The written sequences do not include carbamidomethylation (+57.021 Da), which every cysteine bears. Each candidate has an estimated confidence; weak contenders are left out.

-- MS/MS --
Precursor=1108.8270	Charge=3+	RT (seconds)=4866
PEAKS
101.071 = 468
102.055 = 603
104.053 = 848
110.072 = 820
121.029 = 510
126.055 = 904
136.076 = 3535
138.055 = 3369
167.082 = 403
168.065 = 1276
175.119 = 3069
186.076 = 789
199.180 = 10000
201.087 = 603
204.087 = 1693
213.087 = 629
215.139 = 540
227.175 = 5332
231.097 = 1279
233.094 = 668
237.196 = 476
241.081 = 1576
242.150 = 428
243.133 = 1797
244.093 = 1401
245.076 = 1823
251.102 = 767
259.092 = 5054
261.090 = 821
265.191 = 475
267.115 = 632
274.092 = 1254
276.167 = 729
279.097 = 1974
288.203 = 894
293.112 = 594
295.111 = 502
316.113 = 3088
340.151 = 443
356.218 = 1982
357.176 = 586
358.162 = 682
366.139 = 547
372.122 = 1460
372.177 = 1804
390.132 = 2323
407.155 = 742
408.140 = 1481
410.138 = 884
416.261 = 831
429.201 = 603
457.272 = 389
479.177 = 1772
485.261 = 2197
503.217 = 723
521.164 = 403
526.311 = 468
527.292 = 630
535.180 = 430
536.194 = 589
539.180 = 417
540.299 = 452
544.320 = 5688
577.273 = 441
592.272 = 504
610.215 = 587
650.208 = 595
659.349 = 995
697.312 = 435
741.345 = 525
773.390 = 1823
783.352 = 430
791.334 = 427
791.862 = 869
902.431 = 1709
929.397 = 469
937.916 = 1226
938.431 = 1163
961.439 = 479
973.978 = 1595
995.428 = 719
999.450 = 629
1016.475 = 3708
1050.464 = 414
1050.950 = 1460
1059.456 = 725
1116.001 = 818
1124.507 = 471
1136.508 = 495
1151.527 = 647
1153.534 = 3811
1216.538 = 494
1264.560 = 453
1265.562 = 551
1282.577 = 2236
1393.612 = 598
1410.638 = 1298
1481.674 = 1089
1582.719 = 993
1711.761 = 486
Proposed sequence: LIEEMYDEAIQDYETAQEHNENDQQIR
Match confidence: 0.99
Mods: none | Formula: C139H210N38O55S | Monoisotopic mass: 3323.4524 Da | Mass error: +2.0 ppm | Share of listed intensity explained: 83% | Taxon: Homo sapiens
Annotation:
mz,ion
175.119,y1
288.203,y2
416.261,y3
544.320,y4
659.349,y5
773.390,y6
902.431,y7
1016.475,y8
1153.534,y9
577.273,y9(2+)
1282.577,y10
1410.638,y11
1481.674,y12
741.345,y12(2+)
1582.719,y13
791.862,y13(2+)
1711.761,y14
937.916,y15(2+)
995.428,y16(2+)
1059.456,y17(2+)
1116.001,y18(2+)
1151.527,y19(2+)
227.175,b2
356.218,b3
485.261,b4
526.311,y4-H2O
527.292,y4-NH3
999.450,y8-NH3
1136.508,y9-NH3
1264.560,y10-H2O
1393.612,y11-NH3
697.312,y11-NH3(2+)
783.352,y13-NH3(2+)
929.397,y15-NH3(2+)
1050.464,y17-H2O(2+)
1050.950,y17-NH3(2+)
199.180,a2
201.087,int(EA)
213.087,int(ET-H2O)
215.139,int(IE-CO)
231.097,int(ET)
233.094,int(EM-CO)
241.081,int(EE-H2O)
242.150,int(IQ)
243.133,int(IE)
244.093,int(QD)
245.076,int(DE)
251.102,int(YD-CO)
259.092,int(EE)
261.090,int(EM)
267.115,int(MY-CO)
279.097,int(YD)
293.112,int(YE)
295.111,int(MY)
316.113,int(DEA)
357.176,int(IQD)
372.122,int(EEM-H2O)
372.177,int(IEE)
390.132,int(EEM)
407.155,int(QDY)
408.140,int(YDE)
410.138,int(MYD)
429.201,int(DEAI)
479.177,int(YDEA)
503.217,int(IEEM)
539.180,int(EMYD)
101.071,immonium Q
102.055,immonium E
104.053,immonium M
110.072,immonium H
136.076,immonium Y
1265.562,y10-H2O isotope

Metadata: The sample originates from Homo sapiens. Sample details: material: cell culture supernatant; extract: secreted protein fraction; treatment: interleukin 1-beta; method: data-dependent LC-MS/MS, Q Exactive, label-free. Fragmentation type: HCD.